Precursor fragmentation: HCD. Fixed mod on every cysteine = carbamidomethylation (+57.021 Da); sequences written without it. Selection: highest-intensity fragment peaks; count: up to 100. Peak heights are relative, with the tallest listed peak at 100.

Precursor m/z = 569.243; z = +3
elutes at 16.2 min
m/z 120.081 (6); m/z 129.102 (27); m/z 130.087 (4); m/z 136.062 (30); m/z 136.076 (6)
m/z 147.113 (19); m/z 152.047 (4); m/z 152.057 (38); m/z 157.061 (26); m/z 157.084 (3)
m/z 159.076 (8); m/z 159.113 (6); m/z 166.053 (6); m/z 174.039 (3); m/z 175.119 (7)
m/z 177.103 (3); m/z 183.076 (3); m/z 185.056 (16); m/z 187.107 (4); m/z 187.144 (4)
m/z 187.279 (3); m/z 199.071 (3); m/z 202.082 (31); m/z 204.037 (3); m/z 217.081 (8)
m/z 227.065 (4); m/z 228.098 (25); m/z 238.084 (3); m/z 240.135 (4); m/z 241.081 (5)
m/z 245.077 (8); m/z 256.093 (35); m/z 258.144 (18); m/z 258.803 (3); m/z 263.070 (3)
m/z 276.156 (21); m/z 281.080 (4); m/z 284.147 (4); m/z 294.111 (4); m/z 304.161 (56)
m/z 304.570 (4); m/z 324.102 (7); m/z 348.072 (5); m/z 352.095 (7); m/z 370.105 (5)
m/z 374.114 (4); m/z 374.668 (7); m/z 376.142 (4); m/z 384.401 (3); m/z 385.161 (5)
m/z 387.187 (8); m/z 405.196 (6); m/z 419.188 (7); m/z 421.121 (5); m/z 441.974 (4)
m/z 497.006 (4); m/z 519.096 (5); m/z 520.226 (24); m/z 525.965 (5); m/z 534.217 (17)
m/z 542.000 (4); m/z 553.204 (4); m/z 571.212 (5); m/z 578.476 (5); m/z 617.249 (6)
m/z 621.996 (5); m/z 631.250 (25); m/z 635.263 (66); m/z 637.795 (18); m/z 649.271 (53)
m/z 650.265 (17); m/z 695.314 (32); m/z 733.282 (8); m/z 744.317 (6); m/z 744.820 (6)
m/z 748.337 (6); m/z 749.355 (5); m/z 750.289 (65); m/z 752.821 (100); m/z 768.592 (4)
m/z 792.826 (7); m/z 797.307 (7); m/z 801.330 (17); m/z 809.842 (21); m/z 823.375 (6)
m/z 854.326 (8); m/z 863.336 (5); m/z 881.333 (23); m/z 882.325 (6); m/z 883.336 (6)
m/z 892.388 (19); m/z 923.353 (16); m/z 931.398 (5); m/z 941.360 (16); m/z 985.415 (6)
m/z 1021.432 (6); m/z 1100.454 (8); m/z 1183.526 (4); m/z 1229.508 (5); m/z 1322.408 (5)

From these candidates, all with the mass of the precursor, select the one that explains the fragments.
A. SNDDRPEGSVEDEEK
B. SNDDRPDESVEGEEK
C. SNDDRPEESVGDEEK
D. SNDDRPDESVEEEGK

A, sequence SNDDRPEGSVEDEEK. Match counts for b and y ions: 14 for A, 9 for B, 11 for C and 7 for D.

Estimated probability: 99%
Fragment assignments: 129.102 is y1-H2O, 130.087 is y1-NH3, 147.113 is y1, 159.113 is int(SV-CO), 185.056 is b2-NH3, 187.107 is int(SV), 202.082 is b2, 217.081 is int(ED-CO), 227.065 is int(ED-H2O), 245.077 is int(ED), 258.144 is y2-H2O, 276.156 is y2, 374.668 is y6 2+, 387.187 is y3-H2O, 405.196 is y3, 520.226 is y4, 571.212 is b5-NH3, 631.250 is y5-H2O, 637.795 is y11 2+, 649.271 is y5, 695.314 is y12 2+, 744.317 is y13-NH3 2+, 744.820 is y13-NH3 2+ 13C, 748.337 is y6, 752.821 is y13 2+, 797.307 is b7-NH3, 801.330 is y14-NH3 2+, 809.842 is y14 2+, 854.326 is b8-NH3, 892.388 is y8, 941.360 is b9-NH3, 1021.432 is y9